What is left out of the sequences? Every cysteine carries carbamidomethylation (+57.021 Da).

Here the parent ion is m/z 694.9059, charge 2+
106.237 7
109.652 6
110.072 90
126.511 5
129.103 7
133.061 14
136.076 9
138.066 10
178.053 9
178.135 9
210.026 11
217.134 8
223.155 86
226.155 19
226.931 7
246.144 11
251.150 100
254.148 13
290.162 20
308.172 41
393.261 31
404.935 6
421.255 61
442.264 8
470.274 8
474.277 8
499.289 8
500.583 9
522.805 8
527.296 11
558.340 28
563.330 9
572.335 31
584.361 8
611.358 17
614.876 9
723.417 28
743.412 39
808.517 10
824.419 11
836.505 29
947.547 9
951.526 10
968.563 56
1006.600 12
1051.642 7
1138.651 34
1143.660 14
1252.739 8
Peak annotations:
133.061: y1+ +N
246.144: y2+ +I
442.264: y4+ +PV
499.289: y5+ +G
743.412: y7+ +PF
968.563: y9+ +PK
1138.651: y11+ +GI
251.150: b2+ +HL
308.172: b3+ +G
421.255: b4+ +I
947.547: b9+
474.277: b9++
522.805: b10++ +P
1143.660: b11+ +V
572.335: b11++
951.526: y9-NH3+
290.162: b3-H2O+
563.330: b11-H2O++
223.155: a2+
393.261: a4+
226.155: int PK
254.148: int GPV
470.274: int PKPF
527.296: int PKPFG
611.358: int PFGPVI
110.072: immonium H
Peptide call: HLGIPKPFGPVIN
Probability correct: 99%
Alternatives: none
Modifications: none | Chemical formula: C67H105N17O15 | Calculated mass: 1387.7976 Da | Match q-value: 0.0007 | Protein: Protein-arginine deiminase type-4 (PADI4, Q9UM07) | Species: Homo sapiens | Observed mass: 1387.797 Da | Peptide ends: one end was not made by the enzyme | Order not shown by the fragments: H1-L2, P5-K6, P7-F8

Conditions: The protease used was trypsin. Fragmentation by HCD; spectra measured on Q Exactive.